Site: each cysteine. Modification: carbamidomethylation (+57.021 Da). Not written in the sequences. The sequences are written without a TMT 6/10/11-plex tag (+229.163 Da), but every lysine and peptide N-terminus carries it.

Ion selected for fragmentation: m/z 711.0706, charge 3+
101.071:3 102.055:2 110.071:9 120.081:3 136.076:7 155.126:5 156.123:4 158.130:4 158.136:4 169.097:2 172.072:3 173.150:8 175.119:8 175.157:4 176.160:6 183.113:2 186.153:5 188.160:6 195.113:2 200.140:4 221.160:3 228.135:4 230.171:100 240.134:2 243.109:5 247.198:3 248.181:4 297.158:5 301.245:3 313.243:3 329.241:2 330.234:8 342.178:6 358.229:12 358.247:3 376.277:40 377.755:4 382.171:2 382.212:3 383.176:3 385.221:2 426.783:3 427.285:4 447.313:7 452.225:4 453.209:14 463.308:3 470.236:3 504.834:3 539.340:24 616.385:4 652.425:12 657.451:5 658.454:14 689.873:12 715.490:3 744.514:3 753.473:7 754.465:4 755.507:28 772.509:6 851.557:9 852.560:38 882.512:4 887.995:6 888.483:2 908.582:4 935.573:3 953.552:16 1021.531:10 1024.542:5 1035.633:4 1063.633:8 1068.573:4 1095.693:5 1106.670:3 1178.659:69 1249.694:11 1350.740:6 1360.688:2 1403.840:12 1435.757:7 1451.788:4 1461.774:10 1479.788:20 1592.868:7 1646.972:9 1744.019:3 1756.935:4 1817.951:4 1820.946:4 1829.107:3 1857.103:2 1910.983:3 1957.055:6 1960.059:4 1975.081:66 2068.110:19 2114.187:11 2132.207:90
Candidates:
- QGKYQDAETLYK - confident, 98%
Modified residues: only the fixed ones; Chemical formula: C88[13C]12H158N19[15N]3O28; Intensity explained: 41%; Source protein: Kinesin light chain 2 (KLC2, Q9H0B6); Protein's organism: Homo sapiens; Precursor neutral mass: 2130.190 Da; Order not shown by the fragments: G2-K3
Assignments: 230.171 is whole tag, 1178.659 is b_6, 376.277 is y_1, 539.340 is y_2, 1479.788 is b_9, 953.552 is y_6, 689.873 is b_8++, 358.229 is b_1, 652.425 is y_3, 1249.694 is b_7, 1461.774 is b_9-H2O, 1063.633 is b_5, 330.234 is a_1, 136.076 is imm. Y, 753.473 is y_4, 1592.868 is b_10, 772.509 is b_3, 1451.788 is a_9, 377.755 is b_3-H2O++, 1035.633 is a_5, 1068.573 is y_7, 882.512 is y_5, 935.573 is b_4, 101.071 is imm. Q, 744.514 is a_3, 102.055 is imm. E

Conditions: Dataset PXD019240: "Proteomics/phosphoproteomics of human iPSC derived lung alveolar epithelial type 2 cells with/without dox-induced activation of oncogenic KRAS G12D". The sample was taken from Homo sapiens. Conditions of this sample: strain: iPSC line with NKX2-1 GFP and SFTPC tdTomato reporters; material: iPSC-derived alveolar epithelial type 2 cells; genotype: doxycycline-inducible KRAS G12D in AAVS1; extract: whole proteome; tmt mix: doxycycline vs vehicle. Proteins were cut into peptides with trypsin. Data acquired on Q Exactive HF-X. Fragment m/z values are singly charged equivalents where a charge could be assigned, and as recorded otherwise.